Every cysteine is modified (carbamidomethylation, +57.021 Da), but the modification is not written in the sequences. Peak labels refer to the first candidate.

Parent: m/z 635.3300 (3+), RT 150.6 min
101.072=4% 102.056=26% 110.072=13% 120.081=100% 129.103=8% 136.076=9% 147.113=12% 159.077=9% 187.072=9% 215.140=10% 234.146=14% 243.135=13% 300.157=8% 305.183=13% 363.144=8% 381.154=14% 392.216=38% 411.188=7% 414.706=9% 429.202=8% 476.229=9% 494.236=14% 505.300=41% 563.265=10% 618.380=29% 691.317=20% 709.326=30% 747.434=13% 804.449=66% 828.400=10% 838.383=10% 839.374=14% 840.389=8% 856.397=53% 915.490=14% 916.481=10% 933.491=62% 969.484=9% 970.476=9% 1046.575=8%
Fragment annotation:
| m/z | ion |
|---|---|
| 147.113 | y1 +K |
| 234.146 | y2 +S |
| 305.183 | y3 +A |
| 392.216 | y4 +S |
| 505.300 | y5 +L |
| 618.380 | y6 +I |
| 747.434 | y7 +E |
| 804.449 | y8 +G |
| 933.491 | y9 +E |
| 1046.575 | y10 +L |
| 129.103 | y1-H2O |
| 840.389 | b7-H2O |
| 159.077 | SA internal |
| 187.072 | EG internal |
| 215.140 | LE-CO internal |
| 243.135 | LE internal |
| 300.157 | LEG internal |
| 429.202 | LEGE internal |
| 101.072 | Imm-Q |
| 102.056 | Imm-E |
| 120.081 | Imm-F |
Potential peptides: {"(+42.01)-ENPLSQFLEGEILSASK": "almost certain"}
PTMs: acetylation on the N-terminus | Molecular formula: C84H134N20O30 | Precursor mass error: +5.6 ppm | Explained intensity: 65% | Source protein: Cyclic GMP-AMP synthase (CGAS, Q8N884) | Organism: Homo sapiens | Order taken from the database: E1-F7

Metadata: The sample under study is from Homo sapiens. The sample: material: cell line. The peptides come from proteins digested with trypsin. The technique used to fragment the peptides was HCD.